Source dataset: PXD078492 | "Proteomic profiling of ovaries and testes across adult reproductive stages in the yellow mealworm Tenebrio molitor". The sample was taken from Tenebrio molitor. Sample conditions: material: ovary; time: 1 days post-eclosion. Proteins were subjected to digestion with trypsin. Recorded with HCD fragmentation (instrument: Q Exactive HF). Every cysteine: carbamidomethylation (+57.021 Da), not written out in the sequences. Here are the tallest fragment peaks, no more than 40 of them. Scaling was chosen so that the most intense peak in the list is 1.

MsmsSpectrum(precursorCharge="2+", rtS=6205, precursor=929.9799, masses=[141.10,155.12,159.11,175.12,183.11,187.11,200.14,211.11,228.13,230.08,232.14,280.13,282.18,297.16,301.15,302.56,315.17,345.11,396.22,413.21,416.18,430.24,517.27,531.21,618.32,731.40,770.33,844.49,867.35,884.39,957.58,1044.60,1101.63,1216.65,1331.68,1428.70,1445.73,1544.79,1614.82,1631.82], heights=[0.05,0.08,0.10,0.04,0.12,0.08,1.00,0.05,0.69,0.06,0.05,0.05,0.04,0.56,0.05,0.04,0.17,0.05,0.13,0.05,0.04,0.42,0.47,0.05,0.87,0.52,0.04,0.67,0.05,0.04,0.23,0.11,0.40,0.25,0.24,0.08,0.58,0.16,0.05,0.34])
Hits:
1. NISVNDDGSILITSPTGR [99%]
Precursor error: +1.1 ppm
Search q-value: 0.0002
Precursor neutral mass: 1857.945 Da
Assigned peaks:
ion	m/z
y1	175.12
y2	232.14
y4	430.24
y5	517.27
y6	618.32
y7	731.40
y8	844.49
y9	957.58
y10	1044.60
y11	1101.63
y12	1216.65
y13	1331.68
y14	1445.73
y15	1544.79
y16	1631.82
b2	228.13
b3	315.17
y4-NH3	413.21
y14-NH3	1428.70
b2-NH3	211.11
b3-H2O	297.16
b4-H2O	396.22
a2	200.14
int. SV-CO	159.11
int. SV	187.11
int. ND	230.08
int. SVN	301.15
int. NDD	345.11
int. SVND	416.18